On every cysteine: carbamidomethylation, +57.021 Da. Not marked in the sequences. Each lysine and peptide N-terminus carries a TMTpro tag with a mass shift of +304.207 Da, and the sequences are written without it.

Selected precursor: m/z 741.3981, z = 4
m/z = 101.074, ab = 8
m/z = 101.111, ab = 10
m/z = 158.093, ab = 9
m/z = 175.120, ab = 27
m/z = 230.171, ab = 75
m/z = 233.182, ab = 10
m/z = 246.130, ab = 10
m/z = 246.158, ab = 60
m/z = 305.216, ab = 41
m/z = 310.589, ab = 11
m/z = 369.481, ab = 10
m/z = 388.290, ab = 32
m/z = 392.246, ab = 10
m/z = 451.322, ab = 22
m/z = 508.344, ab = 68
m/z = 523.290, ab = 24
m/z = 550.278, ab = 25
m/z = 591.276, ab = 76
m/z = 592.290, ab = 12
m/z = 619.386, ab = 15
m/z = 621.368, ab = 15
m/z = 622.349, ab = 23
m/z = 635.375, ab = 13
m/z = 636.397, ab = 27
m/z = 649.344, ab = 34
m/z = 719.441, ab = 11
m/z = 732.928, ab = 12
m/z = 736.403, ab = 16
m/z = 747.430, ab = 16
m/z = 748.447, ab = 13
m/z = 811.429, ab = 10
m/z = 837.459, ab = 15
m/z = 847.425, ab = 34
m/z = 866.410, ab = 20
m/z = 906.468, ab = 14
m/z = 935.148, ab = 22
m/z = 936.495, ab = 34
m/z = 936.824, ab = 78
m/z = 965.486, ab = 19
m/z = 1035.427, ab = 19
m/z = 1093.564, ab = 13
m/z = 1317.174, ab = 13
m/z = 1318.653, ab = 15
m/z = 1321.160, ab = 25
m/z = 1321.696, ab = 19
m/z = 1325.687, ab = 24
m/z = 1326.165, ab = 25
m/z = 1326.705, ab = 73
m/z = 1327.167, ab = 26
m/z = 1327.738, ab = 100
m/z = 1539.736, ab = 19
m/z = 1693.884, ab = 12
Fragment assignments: [(158.093, "y1-17"), (175.120, "y1"), (246.158, "y2"), (305.216, "whole tag"), (392.246, "b1"), (523.290, "b2"), (591.276, "y5"), (622.349, "b3"), (635.375, "b6^2"), (736.403, "b4"), (837.459, "b5"), (847.425, "y12^2"), (906.468, "b16^3"), (1035.427, "y9")]
Rank 1: SMVNTKPEKAEEDSEEAR
P(correct): 0.99
Chemical formula: C106[13C]21H211N27[15N]6O44S | Theoretical neutral mass: 2961.5535 Da | Error: +3.3 ppm | Explained intensity: 28% | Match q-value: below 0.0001 | Taxon: Mus musculus | Measured neutral mass: 2961.563 Da

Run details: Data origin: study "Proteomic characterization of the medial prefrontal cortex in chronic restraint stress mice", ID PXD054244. Species of origin: Mus musculus. Sample details: material: medial prefrontal cortex. Proteins were proteolysed with trypsin. MS used: Orbitrap Fusion Lumos.